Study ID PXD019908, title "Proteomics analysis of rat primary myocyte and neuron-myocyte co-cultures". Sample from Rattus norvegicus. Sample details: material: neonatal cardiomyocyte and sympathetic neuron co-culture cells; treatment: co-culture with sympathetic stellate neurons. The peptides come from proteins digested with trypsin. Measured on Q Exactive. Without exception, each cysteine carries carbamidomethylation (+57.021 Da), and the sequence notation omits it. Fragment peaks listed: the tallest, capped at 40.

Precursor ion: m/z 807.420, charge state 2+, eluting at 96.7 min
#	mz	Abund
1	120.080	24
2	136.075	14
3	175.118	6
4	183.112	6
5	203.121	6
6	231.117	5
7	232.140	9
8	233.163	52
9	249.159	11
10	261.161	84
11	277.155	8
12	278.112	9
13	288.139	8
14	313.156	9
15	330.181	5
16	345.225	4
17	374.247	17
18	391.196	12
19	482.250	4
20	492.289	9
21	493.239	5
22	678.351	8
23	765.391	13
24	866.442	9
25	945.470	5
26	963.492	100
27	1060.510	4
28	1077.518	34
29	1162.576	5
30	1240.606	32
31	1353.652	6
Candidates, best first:
#1 LFIYNPTSGEFLGR (99%)
Elemental formula: C76H112N18O21
Calculated monoisotopic mass: 1612.8249 Da
Backbone bonds with an ion: 11 of 13
Labelled peaks: 120.080 Imm-F, 136.075 Imm-Y, 175.118 y1, 232.140 y2, 233.163 a2, 249.159 IY-CO internal, 261.161 b2, 277.155 IY internal, 278.112 YN internal, 345.225 y3, 374.247 b3, 391.196 IYN internal, 482.250 y9++, 492.289 y4, 678.351 y6, 765.391 y7, 866.442 y8, 945.470 y9-H2O, 963.492 y9, 1060.510 y10-NH3, 1077.518 y10, 1240.606 y11